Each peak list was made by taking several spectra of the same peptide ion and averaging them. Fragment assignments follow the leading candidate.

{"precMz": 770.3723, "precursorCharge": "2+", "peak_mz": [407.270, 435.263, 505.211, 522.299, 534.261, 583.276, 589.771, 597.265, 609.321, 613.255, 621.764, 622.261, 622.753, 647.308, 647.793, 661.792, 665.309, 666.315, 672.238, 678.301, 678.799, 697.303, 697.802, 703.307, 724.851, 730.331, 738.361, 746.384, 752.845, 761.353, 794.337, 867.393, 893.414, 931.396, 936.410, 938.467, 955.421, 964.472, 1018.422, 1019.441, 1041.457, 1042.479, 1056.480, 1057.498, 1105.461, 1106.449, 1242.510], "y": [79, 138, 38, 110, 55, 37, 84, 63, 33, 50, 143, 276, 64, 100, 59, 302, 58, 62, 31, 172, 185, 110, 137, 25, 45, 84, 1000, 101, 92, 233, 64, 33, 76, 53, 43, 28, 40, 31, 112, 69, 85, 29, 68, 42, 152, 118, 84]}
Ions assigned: y_5 (647.308), y_6 (794.337), y_7 (931.396), y_8 (1018.422), y_9 (1105.461), y_10 (1242.510), y_10^2 (621.764), y_11^2 (678.301), b_4 (435.263), b_5 (522.299), b_6 (609.321), b_7 (746.384), b_8 (893.414), b_9 (1056.480), b_10^2 (597.265), b_11^2 (661.792), b_12^2 (697.303), y_6-64 (730.331), y_7-64 (867.393), y_9-64 (1041.457), y_10-17^2 (613.255), a_4 (407.270), p-64^2 (738.361), p-18^2 (761.353), y_11^2 M+1 (678.799), b_12^2 M+1 (697.802), y_8 M+1 (1019.441), b_9 M+1 (1057.498), y_9 M+1 (1106.449)
Proposed sequence: ALLHSSHM(ox)YHEAK, 99%
Modifications: oxidation on M8
Molecular formula: C67H102N20O20S
Share of listed intensity explained: 78%
Residues whose order the peaks leave open: A1-L2

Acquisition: The sample originates from Zea mays. How were the ions fragmented? By CID.